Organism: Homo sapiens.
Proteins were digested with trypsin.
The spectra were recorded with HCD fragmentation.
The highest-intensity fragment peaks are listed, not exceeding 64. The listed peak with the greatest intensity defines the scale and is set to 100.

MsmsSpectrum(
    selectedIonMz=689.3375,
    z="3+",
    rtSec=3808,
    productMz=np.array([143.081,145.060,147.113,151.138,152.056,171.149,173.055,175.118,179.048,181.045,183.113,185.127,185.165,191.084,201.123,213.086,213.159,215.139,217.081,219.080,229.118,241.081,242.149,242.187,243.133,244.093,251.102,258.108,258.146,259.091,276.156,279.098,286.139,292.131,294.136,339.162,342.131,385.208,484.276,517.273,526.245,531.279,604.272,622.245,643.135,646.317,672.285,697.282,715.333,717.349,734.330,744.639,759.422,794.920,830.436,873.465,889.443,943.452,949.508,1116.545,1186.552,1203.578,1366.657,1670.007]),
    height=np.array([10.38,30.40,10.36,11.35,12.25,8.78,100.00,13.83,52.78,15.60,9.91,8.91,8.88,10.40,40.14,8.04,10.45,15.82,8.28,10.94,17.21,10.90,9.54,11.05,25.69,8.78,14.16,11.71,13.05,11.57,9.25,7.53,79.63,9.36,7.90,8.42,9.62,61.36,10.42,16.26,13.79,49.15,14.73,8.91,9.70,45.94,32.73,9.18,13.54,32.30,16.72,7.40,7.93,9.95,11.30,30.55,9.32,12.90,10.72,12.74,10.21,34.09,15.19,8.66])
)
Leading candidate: [+43.0058]-EIVVTDYSDQNLQELEK, probability 99%
Precursor mass error: +2.7 ppm
Explained intensity: 36%
Source protein: Nicotinamide N-methyltransferase (NNMT, P40261)
Position in protein: 80-96
Species: Homo sapiens
Measured neutral mass: 2064.991 Da
Residues whose order the peaks leave open: T5-D6, D9-Q10, L12-L15
Annotated peaks:
145.060 a1
147.113 y1
173.055 b1
258.146 a2
276.156 y2
286.139 b2
385.208 b3
484.276 b4
759.422 y6
873.465 y7
1116.545 y9
1186.552 y10-NH3
1203.578 y10
1366.657 y11